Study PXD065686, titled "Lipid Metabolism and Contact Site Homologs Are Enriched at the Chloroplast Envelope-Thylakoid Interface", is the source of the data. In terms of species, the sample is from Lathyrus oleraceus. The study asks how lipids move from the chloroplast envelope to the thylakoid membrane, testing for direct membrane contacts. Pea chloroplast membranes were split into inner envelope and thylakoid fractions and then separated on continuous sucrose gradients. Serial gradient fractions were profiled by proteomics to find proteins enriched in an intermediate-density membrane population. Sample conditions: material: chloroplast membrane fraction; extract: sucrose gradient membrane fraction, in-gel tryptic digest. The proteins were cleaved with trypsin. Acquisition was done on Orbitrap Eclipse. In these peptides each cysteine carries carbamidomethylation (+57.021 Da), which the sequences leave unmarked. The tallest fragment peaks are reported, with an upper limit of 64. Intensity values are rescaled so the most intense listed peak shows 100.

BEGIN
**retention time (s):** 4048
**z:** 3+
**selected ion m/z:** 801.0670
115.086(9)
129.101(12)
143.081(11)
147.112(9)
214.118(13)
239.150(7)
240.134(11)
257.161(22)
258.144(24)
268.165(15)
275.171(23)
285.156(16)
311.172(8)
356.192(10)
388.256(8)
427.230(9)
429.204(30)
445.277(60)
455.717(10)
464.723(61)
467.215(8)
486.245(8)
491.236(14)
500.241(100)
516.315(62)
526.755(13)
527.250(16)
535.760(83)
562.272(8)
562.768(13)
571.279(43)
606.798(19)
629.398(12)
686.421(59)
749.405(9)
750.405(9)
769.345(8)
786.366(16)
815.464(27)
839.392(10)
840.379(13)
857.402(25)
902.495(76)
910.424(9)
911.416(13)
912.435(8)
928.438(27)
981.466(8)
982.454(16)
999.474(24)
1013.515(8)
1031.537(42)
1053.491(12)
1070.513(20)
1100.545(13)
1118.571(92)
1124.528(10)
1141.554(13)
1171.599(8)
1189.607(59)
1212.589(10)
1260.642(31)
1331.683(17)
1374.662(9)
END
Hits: {"QKAEEEAAAAAAAASESEGIAGIQK": "near certain, 99%"}
Molecular formula: C99H165N29O40
Monoisotopic mass: 2400.1769 Da
Error: +1.0 ppm
Bonds covered: 19 of 24
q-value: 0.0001
Peak annotations: 147.112 y1; 275.171 y2; 388.256 y3; 445.277 y4; 516.315 y5; 629.398 y6; 686.421 y7; 815.464 y8; 902.495 y9; 1031.537 y10; 1118.571 y11; 1189.607 y12; 1260.642 y13; 1331.683 y14; 257.161 b2; 786.366 b7; 857.402 b8; 429.204 b8++; 928.438 b9; 464.723 b9++; 999.474 b10; 500.241 b10++; 1070.513 b11; 535.760 b11++; 1141.554 b12; 571.279 b12++; 1212.589 b13; 606.798 b13++; 129.101 y1-H2O; 258.144 y2-NH3; 1171.599 y12-H2O; 239.150 b2-H2O; 240.134 b2-NH3; 311.172 b3-NH3; 769.345 b7-NH3; 839.392 b8-H2O; 840.379 b8-NH3; 910.424 b9-H2O; 911.416 b9-NH3; 455.717 b9-H2O++; 981.466 b10-H2O; 982.454 b10-NH3; 491.236 b10-H2O++; 1053.491 b11-NH3; 526.755 b11-H2O++; 527.250 b11-NH3++; 1124.528 b12-NH3; 562.272 b12-H2O++; 562.768 b12-NH3++; 115.086 internal AA-CO; 143.081 internal AA; 214.118 internal AAA; 285.156 internal AAAA